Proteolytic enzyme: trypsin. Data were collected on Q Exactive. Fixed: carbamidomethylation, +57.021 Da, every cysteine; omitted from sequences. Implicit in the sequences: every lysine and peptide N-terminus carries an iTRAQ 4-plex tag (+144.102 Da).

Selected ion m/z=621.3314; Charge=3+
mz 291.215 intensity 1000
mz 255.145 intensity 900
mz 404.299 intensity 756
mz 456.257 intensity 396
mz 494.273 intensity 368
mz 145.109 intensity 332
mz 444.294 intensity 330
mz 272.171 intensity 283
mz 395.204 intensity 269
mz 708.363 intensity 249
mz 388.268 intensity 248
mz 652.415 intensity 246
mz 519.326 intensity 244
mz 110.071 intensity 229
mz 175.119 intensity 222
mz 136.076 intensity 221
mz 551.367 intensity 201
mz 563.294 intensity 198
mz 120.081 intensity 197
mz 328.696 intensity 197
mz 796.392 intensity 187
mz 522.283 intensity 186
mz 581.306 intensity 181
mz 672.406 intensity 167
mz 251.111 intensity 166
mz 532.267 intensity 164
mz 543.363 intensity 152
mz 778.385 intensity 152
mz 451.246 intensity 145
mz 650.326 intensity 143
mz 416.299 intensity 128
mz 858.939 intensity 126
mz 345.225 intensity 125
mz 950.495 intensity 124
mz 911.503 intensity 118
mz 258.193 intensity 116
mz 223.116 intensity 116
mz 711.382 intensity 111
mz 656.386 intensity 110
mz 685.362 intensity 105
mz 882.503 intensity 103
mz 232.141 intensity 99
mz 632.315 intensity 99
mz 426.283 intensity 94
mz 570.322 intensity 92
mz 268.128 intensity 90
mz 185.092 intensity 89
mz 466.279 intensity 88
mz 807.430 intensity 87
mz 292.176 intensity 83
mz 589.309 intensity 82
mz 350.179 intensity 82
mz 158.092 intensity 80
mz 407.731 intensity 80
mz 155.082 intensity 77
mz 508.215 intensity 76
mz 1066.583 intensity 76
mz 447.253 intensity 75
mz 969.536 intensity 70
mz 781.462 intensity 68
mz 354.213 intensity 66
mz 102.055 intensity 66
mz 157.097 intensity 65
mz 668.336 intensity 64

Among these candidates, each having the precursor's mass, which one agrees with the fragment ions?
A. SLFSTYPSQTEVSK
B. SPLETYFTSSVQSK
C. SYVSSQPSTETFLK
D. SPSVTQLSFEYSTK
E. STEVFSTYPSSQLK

Best fit: C
The counts of b and y ions that match are 4 for A, 2 for B, 14 for C, 2 for D and 4 for E.

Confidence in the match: almost certain
Labelled peaks:
291.215	y1
404.299	y2
494.273	b3
145.109	whole tag
395.204	b2
652.415	y4
136.076	imm. Y
551.367	y3
563.294	b4-H2O
120.081	imm. F
796.392	b6
581.306	b4
778.385	b6-H2O
650.326	b5-H2O
882.503	y6
232.141	b1
185.092	int. PS
466.279	a3
589.309	y9-NH3 2+
1066.583	y8
969.536	y7
781.462	y5
102.055	imm. E
157.097	int. PS-CO
668.336	b5